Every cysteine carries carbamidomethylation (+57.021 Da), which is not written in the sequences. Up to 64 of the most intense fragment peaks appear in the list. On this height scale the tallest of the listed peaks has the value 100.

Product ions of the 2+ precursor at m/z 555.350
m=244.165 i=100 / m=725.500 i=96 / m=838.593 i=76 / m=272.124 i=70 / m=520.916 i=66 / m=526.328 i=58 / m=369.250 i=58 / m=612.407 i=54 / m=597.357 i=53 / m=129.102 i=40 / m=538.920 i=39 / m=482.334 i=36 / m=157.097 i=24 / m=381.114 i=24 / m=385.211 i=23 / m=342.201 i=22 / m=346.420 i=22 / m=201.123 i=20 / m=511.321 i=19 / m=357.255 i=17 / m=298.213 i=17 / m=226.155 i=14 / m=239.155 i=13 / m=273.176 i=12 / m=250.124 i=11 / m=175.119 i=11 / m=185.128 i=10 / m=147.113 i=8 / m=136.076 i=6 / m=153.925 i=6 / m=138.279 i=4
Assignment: GVDIILAALPK
Confidence: 0.99
Molecular formula: C52H92N12O14
Theoretical neutral mass: 1108.6856 Da
Explained intensity: 61%
Stretches of unproven order: G1-V2, L6-A8
Matched peaks: 129.102 is a2; 147.113 is y1; 157.097 is b2; 185.128 is internal LA; 226.155 is y2-H2O; 244.165 is y2; 272.124 is b3; 298.213 is internal ILA; 342.201 is internal DII; 357.255 is y3; 369.250 is internal ILAA; 385.211 is b4; 612.407 is y6; 725.500 is y7; 838.593 is y8

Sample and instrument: Sample species: Chlamydomonas reinhardtii. Sample details: material: cells, membrane-enriched pellet; treatment: UV-B; time: 16 h; medium: High Salt Medium. Protease used: trypsin. Instrument for these spectra: Q Exactive HF.